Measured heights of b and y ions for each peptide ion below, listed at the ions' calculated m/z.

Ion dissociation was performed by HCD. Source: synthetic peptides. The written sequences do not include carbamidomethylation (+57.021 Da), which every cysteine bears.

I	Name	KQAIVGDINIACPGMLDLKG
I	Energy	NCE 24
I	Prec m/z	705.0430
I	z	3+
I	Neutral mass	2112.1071
#,mass,Relative intensity,assignment
1,204.134,0.10,y2+
2,317.218,0.08,y3+
3,328.198,0.02,b3+
4,356.703,0.02,b7++
5,413.245,0.04,b8++
6,415.726,0.35,y8++
7,432.245,0.08,y4+
8,441.282,0.12,b4+
9,470.267,0.34,b9++
10,495.741,0.30,y9++
11,526.809,0.40,b10++
12,531.260,0.05,y10++
13,540.350,0.09,b5+
14,545.329,0.08,y5+
15,562.327,0.16,b11++
16,587.802,0.05,y11++
17,597.372,0.02,b6+
18,642.342,0.15,b12++
19,644.823,0.02,y12++
20,676.370,0.06,y6+
21,690.869,0.01,b13++
22,701.365,0.02,y13++
23,712.399,0.17,b7+
24,733.391,0.07,y7+
25,784.900,0.03,b15++
26,825.483,0.14,b8+
27,830.444,1.00,y8+
28,841.442,0.02,b16++
29,898.955,0.06,b17++
30,939.526,0.57,b9+
31,990.475,0.48,y9+
32,1052.610,0.11,b10+
33,1061.512,0.49,y10+
34,1123.647,0.17,b11+
35,1174.596,0.05,y11+
36,1283.678,0.08,b12+
$$$$

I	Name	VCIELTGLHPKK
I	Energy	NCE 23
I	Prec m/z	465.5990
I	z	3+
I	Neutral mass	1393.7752
#,mass,Relative intensity,assignment
1,147.113,0.03,y1+
2,255.163,0.01,y4++
3,260.106,0.35,b2+
4,340.216,0.01,y6++
5,372.261,0.09,y3+
6,373.190,0.04,b3+
7,390.740,0.03,y7++
8,447.282,0.08,y8++
9,502.233,0.02,b4+
10,509.319,0.03,y4+
11,511.803,0.26,y9++
12,568.345,1.00,y10++
13,615.317,0.01,b5+
14,622.404,0.01,y5+
15,624.842,0.01,b11++
16,648.361,0.55,y11++
17,679.425,0.05,y6+
18,780.473,0.06,y7+
19,893.557,0.06,y8+
20,1022.599,0.03,y9+
$$$$

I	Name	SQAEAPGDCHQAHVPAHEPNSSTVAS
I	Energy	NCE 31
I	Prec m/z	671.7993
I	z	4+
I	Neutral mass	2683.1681
#,mass,Relative intensity,assignment
1,106.050,0.39,y1+
2,177.087,0.48,y2+
3,216.098,1.00,b2+
4,276.155,0.02,y3+
5,287.135,0.36,b3+
6,416.178,0.22,b4+
7,487.215,0.25,b5+
8,550.254,0.01,y11++
9,641.611,0.01,b18+++
10,695.284,0.05,b13++
11,711.977,0.02,b20+++
12,733.328,0.02,y21+++
13,740.987,0.07,b21+++
14,744.818,0.05,b14++
15,769.998,0.01,b22+++
16,803.681,0.02,b23+++
17,860.382,0.02,b25+++
18,961.914,0.20,b18++
19,1067.461,0.02,b20++
$$$$

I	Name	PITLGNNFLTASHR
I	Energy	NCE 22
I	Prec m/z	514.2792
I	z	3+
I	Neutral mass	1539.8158
#,mass,Relative intensity,assignment
1,175.119,0.03,y1+
2,211.144,0.22,b2+
3,235.627,0.02,y4++
4,286.151,0.06,y5++
5,312.192,0.07,b3+
6,342.693,0.06,y6++
7,399.210,0.10,y3+
8,416.227,0.04,y7++
9,470.247,0.17,y4+
10,530.270,0.04,y9++
11,558.781,0.13,y10++
12,571.295,0.55,y5+
13,615.323,0.20,y11++
14,665.847,1.00,y12++
15,684.379,0.25,y6+
16,710.383,0.20,b7+
17,722.389,0.12,y13++
18,857.452,0.14,b8+
$$$$

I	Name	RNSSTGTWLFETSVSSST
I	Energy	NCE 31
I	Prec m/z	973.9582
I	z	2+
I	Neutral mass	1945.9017
#,mass,Relative intensity,assignment
1,207.098,0.18,y2+
2,381.162,0.12,y4+
3,445.215,0.04,b4+
4,480.230,0.04,y5+
5,502.251,0.33,b9++
6,546.263,0.16,b5+
7,567.262,0.06,y6+
8,575.786,0.28,b10++
9,603.284,0.04,b6+
10,640.307,0.32,b11++
11,690.831,0.14,b12++
12,704.332,0.25,b7+
13,734.347,0.06,b13++
14,890.411,0.48,b8+
15,944.421,0.04,y9+
16,1003.496,1.00,b9+
17,1150.564,0.48,b10+
18,1279.607,0.38,b11+
19,1380.654,0.16,b12+
20,1467.686,0.10,b13+
$$$$

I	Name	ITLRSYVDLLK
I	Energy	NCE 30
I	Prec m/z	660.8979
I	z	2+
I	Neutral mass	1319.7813
#,mass,Relative intensity,assignment
1,147.113,0.64,y1+
2,215.139,0.05,b2+
3,260.197,0.37,y2+
4,328.223,0.01,b3+
5,373.281,0.30,y3+
6,474.761,0.19,b8++
7,484.324,0.03,b4+
8,488.308,0.07,y4+
9,531.303,0.05,b9++
10,833.488,0.08,b7+
11,837.472,0.05,y7+
12,948.515,1.00,b8+
13,1061.599,0.66,b9+
14,1174.683,0.46,b10+
$$$$

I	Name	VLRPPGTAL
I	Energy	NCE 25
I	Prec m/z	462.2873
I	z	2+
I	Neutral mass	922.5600
#,mass,Relative intensity,assignment
1,132.102,1.00,y1+
2,203.139,0.42,y2+
3,213.160,0.17,b2+
4,304.187,0.03,y3+
5,361.221,0.15,b7++
6,369.261,0.33,b3+
7,396.740,0.23,b8++
8,412.753,0.06,y8++
9,458.261,0.03,y5+
10,555.314,0.25,y6+
11,620.388,0.13,b6+
12,711.415,0.63,y7+
13,721.436,0.72,b7+
14,792.473,0.48,b8+
15,824.499,0.19,y8+
$$$$